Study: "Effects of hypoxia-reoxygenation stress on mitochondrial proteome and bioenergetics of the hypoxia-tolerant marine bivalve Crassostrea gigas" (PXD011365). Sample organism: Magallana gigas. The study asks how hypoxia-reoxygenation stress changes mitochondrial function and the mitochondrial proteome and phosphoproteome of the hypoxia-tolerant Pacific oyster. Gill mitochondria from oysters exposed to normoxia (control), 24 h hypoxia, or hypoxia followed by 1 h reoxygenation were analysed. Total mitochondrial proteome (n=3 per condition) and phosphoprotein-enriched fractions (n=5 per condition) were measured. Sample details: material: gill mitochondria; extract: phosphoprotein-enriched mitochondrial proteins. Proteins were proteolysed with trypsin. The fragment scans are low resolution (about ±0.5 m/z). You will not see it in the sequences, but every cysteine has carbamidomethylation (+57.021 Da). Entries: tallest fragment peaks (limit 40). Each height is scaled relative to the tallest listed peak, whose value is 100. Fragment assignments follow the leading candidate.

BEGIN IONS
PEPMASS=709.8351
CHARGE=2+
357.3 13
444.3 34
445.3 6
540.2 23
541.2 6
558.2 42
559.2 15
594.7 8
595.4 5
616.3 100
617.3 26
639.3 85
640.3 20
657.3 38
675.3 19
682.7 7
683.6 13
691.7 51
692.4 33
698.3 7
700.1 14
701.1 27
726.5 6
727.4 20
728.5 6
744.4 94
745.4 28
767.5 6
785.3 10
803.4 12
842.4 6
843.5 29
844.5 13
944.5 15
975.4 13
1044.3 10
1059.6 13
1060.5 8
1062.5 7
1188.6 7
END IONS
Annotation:
357.3 y3
444.3 y4
616.3 y6
744.4 y7
843.5 y8
944.5 y9
1059.6 y10
1188.6 y11
675.3 b6
803.4 b7
975.4 b9
1062.5 b10
726.5 y7-H2O
727.4 y7-NH3
558.2 b5-H2O
657.3 b6-H2O
785.3 b7-H2O
842.4 b8-H2O
701.1 precursor-H2O++
445.3 y4 13C
617.3 y6 13C
728.5 y7-NH3 13C
745.4 y7 13C
844.5 y8 13C
1060.5 y10 13C
Peptide: ETEDTVQGDSPLK
Reliability: secure, 99%
Theoretical neutral mass: 1417.6573 Da; Matched intensity: 66%; Cleavages seen: 8 of 12; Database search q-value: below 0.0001